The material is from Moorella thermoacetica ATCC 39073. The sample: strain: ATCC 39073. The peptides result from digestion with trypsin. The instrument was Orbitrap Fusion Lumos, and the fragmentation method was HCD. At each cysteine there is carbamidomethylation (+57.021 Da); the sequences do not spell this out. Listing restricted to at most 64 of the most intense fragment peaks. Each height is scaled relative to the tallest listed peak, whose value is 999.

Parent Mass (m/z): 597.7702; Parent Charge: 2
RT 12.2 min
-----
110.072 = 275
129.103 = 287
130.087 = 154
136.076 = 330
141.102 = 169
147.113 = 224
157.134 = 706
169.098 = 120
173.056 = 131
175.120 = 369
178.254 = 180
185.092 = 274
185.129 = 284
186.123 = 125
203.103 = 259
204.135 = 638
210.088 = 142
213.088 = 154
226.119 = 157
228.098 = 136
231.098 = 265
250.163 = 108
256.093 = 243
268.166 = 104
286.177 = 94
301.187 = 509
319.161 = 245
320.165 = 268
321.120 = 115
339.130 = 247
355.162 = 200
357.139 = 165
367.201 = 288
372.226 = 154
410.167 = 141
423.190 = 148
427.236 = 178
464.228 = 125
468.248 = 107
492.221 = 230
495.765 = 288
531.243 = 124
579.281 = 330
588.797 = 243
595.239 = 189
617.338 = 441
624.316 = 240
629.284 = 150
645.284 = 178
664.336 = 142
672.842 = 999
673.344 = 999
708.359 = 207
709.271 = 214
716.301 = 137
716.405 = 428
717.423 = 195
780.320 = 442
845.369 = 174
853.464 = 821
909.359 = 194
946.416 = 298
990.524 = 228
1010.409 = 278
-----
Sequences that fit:
1. ALTEANGDM[+15.9949]EK (confident)
Modified residues: oxidation on M9; Molecular formula: C47H79N13O21S; Error: +2.0 ppm; Matched intensity: 23%; Cleavages seen: 6 of 10; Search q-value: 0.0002; Source protein: Elongation factor Ts (tsf, Q2RJP2); Taxon: Moorella thermoacetica; Precursor neutral mass: 1193.526 Da; Order taken from the database: A1-L2, A5-N6, G7-D8, M9-E10
Peaks accounted for:
| m/z | ion |
|---|---|
| 129.103 | y1-18 |
| 130.087 | y1-17 |
| 147.113 | y1 |
| 157.134 | a2 |
| 185.129 | b2 |
| 268.166 | b3-18 |
| 286.177 | b3 |
| 423.190 | y3 |
| 468.248 | b5-18 |
| 531.243 | y5-64 |
| 595.239 | y5 |
| 645.284 | y6-64 |
| 780.320 | y7 |
| 845.369 | y8-64 |
| 909.359 | y8 |
| 946.416 | y9-64 |
| 1010.409 | y9 |